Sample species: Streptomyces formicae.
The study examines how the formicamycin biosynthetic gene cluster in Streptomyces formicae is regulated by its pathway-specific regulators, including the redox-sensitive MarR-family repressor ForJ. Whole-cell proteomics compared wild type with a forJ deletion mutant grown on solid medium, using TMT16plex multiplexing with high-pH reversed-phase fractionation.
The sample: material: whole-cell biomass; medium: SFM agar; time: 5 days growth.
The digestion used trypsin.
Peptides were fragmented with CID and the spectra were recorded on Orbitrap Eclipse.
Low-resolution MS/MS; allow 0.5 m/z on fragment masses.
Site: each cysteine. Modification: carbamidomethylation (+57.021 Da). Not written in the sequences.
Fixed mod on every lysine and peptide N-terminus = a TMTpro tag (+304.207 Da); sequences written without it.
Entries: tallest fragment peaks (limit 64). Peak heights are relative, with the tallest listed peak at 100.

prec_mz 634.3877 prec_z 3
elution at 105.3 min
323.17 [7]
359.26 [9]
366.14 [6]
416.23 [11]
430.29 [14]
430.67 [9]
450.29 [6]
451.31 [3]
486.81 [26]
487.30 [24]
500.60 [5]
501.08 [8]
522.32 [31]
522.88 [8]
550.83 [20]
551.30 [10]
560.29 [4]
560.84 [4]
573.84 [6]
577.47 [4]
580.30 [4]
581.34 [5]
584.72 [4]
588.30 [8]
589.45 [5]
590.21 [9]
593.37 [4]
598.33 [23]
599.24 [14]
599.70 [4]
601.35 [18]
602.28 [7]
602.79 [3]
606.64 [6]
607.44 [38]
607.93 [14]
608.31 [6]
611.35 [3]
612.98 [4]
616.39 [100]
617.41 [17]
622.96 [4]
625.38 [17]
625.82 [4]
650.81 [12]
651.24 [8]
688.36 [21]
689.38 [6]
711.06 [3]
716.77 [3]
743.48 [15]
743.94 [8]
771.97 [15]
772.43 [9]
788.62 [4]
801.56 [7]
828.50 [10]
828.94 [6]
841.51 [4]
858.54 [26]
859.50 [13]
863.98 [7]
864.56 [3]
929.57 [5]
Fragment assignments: 359.26 (y(3) +LAR); 416.23 (y(4) +G); 487.30 (y(5) +A); 601.35 (y(6) +N); 688.36 (y(7) +S); 801.56 (y(8) +I); 858.54 (y(9) +G); 929.57 (y(10) +A); 788.62 (b(5)); 550.83 (b(9)^2); 607.44 (b(10)^2 +I); 650.81 (b(11)^2 +S); 743.48 (b(13)^2 +NA); 771.97 (b(14)^2 +G); 828.50 (b(15)^2 +L); 863.98 (b(16)^2 +A); 598.33 (b(10)-H2O^2); 602.28 (y(6)+i); 689.38 (y(7)+i)
Proposed peptide: LGTVLALAGISNAGLAR, 90%
Calculated monoisotopic mass: 1900.1430 Da
Neutral mass: 1900.141 Da
Order taken from the database: L1-L5, A6-L7